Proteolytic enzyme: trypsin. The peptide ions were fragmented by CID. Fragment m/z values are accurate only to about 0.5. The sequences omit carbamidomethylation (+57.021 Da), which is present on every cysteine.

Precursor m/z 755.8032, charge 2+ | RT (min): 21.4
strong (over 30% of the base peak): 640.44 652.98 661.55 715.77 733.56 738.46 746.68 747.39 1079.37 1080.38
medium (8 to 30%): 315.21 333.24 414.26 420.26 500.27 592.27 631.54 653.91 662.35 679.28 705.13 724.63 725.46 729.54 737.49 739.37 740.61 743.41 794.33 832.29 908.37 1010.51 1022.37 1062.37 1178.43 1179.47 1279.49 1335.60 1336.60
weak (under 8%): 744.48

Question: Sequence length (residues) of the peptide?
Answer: Peptide length = 14 residues.

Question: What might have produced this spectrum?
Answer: {"CATVGNNDSGDNMR": 0.99}

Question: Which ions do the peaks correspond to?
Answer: 315.21 b3-H2O | 333.24 b3 | 414.26 b4-H2O | 420.26 y3 | 592.27 y5 | 640.44 y12^2 | 679.28 y6 | 746.68 prec-H2O^2 | 794.33 y7 | 832.29 b8 | 908.37 y8 | 1022.37 y9 | 1062.37 y10-NH3 | 1079.37 y10 | 1080.38 y10 13C | 1178.43 y11 | 1179.47 y11 13C | 1279.49 y12

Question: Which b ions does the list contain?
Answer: b3 and b8.